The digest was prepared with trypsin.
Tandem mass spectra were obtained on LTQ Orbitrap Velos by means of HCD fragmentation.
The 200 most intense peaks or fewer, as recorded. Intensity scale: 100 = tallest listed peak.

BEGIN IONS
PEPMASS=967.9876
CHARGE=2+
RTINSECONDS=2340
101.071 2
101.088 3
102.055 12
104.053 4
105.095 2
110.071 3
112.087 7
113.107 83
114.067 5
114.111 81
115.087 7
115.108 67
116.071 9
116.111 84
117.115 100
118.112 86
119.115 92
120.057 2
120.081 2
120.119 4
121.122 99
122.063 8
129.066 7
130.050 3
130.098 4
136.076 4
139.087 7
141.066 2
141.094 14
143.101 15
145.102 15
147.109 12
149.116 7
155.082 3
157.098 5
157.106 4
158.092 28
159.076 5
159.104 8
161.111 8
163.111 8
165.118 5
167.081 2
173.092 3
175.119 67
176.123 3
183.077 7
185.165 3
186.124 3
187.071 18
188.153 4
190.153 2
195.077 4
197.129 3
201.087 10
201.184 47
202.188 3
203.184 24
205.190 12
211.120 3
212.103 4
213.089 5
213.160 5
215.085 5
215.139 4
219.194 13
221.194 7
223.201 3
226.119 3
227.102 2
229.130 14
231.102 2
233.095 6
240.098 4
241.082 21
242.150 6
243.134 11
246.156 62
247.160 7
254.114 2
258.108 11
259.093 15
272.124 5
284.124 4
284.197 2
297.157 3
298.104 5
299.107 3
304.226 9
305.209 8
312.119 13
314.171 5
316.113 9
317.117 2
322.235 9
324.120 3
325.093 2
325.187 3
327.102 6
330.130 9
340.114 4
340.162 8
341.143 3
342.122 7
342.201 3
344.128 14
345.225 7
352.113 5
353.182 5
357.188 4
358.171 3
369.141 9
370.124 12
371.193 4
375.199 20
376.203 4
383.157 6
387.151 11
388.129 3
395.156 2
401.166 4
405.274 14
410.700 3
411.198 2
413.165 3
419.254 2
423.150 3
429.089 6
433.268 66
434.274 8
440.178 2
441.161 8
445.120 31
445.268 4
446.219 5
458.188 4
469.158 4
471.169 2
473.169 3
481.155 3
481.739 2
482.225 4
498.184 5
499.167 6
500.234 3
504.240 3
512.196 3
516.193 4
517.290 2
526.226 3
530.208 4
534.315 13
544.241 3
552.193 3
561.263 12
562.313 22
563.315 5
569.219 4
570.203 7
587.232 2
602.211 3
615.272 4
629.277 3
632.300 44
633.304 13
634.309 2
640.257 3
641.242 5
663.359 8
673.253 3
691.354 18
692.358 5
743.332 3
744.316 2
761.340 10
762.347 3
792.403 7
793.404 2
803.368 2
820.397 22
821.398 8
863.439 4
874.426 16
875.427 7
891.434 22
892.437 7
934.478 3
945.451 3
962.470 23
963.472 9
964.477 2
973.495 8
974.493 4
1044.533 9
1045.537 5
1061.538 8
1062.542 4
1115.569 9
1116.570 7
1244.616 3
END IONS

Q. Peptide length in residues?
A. Its length is 15 residues.

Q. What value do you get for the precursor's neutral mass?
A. Neutral mass: 1933.961 Da; formula: (m/z − 1.00728) × 2.

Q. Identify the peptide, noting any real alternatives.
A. (itraq8)-QEEEAAVLEAGEEAR
Probability: 99%

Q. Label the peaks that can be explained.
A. immonium Q = 101.071, immonium E = 102.055, immonium R-NH3 = 112.087, reporter = 113.107, reporter = 114.111, reporter = 115.108, reporter = 116.111, reporter = 117.115, reporter = 118.112, reporter = 119.115, reporter = 120.119, reporter = 121.122, internal AG = 129.066, y1-H2O = 157.106, y1-NH3 = 158.092, internal GE-CO = 159.076, internal EA-CO = 173.092, y1 = 175.119, y1 isotope = 176.123, internal EA-H2O = 183.077, internal VL-CO = 185.165, internal GE = 187.071, internal EA = 201.087, internal VL = 213.160, internal LE-CO = 215.139, y2-NH3 = 229.130, internal EE-CO = 231.102, internal EAG-H2O = 240.098, internal EE-H2O = 241.082, internal AAV = 242.150, internal LE = 243.134, y2 = 246.156, y2 isotope = 247.160, internal EAA-H2O = 254.114, internal EAG = 258.108, internal EE = 259.093, internal EAA = 272.124, internal AVL = 284.197, internal GEE-H2O = 298.104, intact tag = 305.209, internal EEA-H2O = 312.119, internal LEA = 314.171, internal GEE = 316.113, internal GEE isotope = 317.117, internal EEA = 330.130, internal VLE = 342.201, y3-H2O = 357.188, y3-NH3 = 358.171, internal EEE-H2O = 370.124, internal EAAV = 371.193, y3 = 375.199, y3 isotope = 376.203, internal EAGE = 387.151, internal EEE = 388.129, internal EEAA = 401.166, a1 = 405.274, b1 = 433.268, b1 isotope = 434.274, y4 = 504.240, a2 = 534.315, y5-NH3 = 544.241, y5 = 561.263, b2 = 562.313, b2 isotope = 563.315, y6-NH3 = 615.272, y6 = 632.300, y6 isotope = 633.304, y6 2nd isotope = 634.309, a3 = 663.359, b3 = 691.354, b3 isotope = 692.358, y7-H2O = 743.332, y7-NH3 = 744.316, y7 = 761.340, y7 isotope = 762.347, a4 = 792.403, a4 isotope = 793.404, b4-NH3 = 803.368, b4 = 820.397, b4 isotope = 821.398, a5 = 863.439, y8 = 874.426, y8 isotope = 875.427, b5 = 891.434, b5 isotope = 892.437, a6 = 934.478, b6-NH3 = 945.451, b6 = 962.470, b6 isotope = 963.472, b6 2nd isotope = 964.477, y9 = 973.495, y9 isotope = 974.493, y10 = 1044.533, y10 isotope = 1045.537, b7 = 1061.538, b7 isotope = 1062.542, y11 = 1115.569, y11 isotope = 1116.570, y12 = 1244.616

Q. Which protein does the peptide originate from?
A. Myosin heavy chain 14 (Myh14, A0A8I6A9A3, Rattus norvegicus), residues 1442 to 1456.

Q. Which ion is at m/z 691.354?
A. That's b3 at m/z 691.354, in other words the first 3 residues (QEE), charge 1+.

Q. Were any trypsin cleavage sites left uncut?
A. No missed cleavages.